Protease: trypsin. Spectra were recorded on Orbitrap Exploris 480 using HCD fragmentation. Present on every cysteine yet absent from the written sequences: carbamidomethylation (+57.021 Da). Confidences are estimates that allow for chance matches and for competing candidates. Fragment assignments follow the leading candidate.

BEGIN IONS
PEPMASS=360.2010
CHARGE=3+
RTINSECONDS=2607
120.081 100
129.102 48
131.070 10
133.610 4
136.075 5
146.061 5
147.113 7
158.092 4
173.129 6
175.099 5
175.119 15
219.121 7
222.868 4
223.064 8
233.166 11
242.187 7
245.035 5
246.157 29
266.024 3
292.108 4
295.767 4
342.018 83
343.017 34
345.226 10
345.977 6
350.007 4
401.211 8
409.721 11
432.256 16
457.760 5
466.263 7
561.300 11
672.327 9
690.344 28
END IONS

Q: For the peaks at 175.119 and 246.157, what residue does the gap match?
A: The difference is 71.038, which corresponds to alanine (A), residue mass 71.037.

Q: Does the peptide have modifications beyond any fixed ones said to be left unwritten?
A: No modification to report.

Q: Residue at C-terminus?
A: R = arginine.

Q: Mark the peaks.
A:
mz,ion
120.081,imm F
158.092,y1-NH3
175.119,y1
233.166,a2
242.187,int. LK
246.157,y2
345.226,y3
401.211,y7-NH3²⁺
409.721,y7²⁺
432.256,y4
466.263,y8²⁺
561.300,y5
672.327,y6-H2O
690.344,y6

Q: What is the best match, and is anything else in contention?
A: FLKEESVAR 99%

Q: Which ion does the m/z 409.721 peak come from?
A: It is y7²⁺ at m/z 409.721: the last 7 residues (KEESVAR), charge 2+.

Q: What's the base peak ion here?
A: The signal at m/z 120.081 is annotated imm F: the immonium ion of phenylalanine.